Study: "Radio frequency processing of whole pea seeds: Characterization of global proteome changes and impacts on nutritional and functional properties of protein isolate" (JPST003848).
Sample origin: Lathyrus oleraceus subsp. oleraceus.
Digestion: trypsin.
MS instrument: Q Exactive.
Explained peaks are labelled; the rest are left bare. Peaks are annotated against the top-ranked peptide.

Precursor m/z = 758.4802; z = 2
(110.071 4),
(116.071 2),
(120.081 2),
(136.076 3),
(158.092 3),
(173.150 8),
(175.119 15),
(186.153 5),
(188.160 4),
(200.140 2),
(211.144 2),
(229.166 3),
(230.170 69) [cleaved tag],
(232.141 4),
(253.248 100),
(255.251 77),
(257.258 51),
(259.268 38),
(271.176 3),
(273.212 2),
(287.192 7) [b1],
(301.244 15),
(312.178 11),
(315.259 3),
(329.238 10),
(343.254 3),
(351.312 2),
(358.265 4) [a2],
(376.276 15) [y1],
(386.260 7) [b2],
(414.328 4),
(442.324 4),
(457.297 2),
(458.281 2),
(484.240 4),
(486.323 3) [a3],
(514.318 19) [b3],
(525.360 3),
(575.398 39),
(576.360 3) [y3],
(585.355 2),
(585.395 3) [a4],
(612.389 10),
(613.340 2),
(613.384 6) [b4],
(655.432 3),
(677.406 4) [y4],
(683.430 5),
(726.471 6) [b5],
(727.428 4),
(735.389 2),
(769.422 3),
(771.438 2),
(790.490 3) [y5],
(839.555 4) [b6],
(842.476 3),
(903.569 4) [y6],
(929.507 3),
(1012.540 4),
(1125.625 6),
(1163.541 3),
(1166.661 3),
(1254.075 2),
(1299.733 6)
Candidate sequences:
* [TMT6plex]-GVQVILTAEK[TMT6plex], probability 90%
Modified residues: a TMT 6/10/11-plex tag on the N-terminus and a TMT 6/10/11-plex tag on K10
Monoisotopic mass: 1514.9438 Da
Backbone bonds with an ion: 8 of 9